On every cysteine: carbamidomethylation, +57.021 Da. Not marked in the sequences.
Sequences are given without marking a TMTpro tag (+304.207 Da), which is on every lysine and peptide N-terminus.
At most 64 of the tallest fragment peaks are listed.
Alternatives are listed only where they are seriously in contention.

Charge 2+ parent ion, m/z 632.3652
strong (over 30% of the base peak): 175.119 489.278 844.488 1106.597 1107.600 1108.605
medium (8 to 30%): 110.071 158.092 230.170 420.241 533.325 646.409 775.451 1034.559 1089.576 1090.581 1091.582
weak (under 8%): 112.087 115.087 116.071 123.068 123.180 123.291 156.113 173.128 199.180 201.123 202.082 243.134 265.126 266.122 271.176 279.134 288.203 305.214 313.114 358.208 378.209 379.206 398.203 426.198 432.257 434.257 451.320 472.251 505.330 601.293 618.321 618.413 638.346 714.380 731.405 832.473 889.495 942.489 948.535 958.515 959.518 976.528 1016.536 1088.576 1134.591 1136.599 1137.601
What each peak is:
112.09: R-NH3 immonium
158.09: y1-NH3
173.13: int(SL-CO)
175.12: y1
201.12: int(SL)
202.08: int(GGS)
243.13: int(IE)
271.18: y2-NH3
288.20: y2
305.21: cleaved tag
358.21: y3-NH3
420.24: b1
432.26: y4
472.25: y5-NH3
489.28: y5
505.33: a2
533.33: b2
601.29: y6-NH3
618.32: y6
618.41: a3
646.41: b3
714.38: y7-NH3
731.41: y7
775.45: b4
832.47: b5
844.49: y8
889.50: b6
948.54: a7
958.52: b7-H2O
976.53: b7
Candidate peptides:
1. DIIEGGSLR (confident)
Modified residues: only the fixed ones
Chemical formula: C48[13C]7H95N13[15N]2O18
Calculated monoisotopic mass: 1262.7155 Da
Error: +0.3 ppm
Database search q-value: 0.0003
Taxon: Homo sapiens
Order not shown by the fragments: none

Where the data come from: Sample from Homo sapiens. Protease for the digest: trypsin. The spectra come from Orbitrap Exploris 480, and fragmentation was by HCD.